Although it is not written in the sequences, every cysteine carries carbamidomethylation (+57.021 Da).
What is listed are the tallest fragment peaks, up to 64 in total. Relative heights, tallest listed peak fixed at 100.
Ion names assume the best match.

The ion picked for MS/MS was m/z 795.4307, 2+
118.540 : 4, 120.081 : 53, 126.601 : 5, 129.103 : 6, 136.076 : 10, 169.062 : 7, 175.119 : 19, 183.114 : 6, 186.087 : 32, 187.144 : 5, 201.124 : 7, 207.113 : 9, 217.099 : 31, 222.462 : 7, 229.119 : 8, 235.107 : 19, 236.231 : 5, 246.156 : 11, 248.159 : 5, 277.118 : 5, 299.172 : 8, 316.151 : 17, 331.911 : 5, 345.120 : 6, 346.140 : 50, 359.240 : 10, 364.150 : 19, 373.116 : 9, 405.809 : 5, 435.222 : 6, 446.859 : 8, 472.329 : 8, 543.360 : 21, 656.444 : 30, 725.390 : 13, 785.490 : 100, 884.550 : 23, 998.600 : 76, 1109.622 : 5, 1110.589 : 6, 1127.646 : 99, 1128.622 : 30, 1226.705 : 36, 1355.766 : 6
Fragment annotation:
- 120.081: F immonium
- 175.119: y(1)
- 201.124: int(EV-CO)
- 207.113: a(2)
- 217.099: b(2)-H2O
- 229.119: int(EV)
- 235.107: b(2)
- 246.156: y(2)
- 316.151: int(SEV)
- 346.140: b(3)-H2O
- 359.240: y(3)
- 364.150: b(3)
- 472.329: y(4)
- 543.360: y(5)
- 656.444: y(6)
- 785.490: y(7)
- 884.550: y(8)
- 998.600: y(9)
- 1109.622: y(10)-H2O
- 1127.646: y(10)
- 1226.705: y(11)
- 1355.766: y(12)
Best match: FSEVENVELALLAR, probability 99%
Modifications: none | Formula: C71H116N18O23 | Explained intensity: 77% | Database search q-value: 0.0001 | Neutral mass: 1588.847 Da | Order taken from the database: F1-S2

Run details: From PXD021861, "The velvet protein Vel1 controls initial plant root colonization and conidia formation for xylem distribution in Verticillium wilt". This sample is of Verticillium dahliae JR2 origin. Conditions of this sample: strain: JR2; material: mycelium; medium: potato dextrose medium; time: 72 h growth; extract: GFP-Trap affinity pull-down. Peptides were produced with trypsin as the protease. These spectra were measured on Q Exactive HF. Peaks come from MaxQuant's processed lists, in which most multiply charged fragments are given as 1+.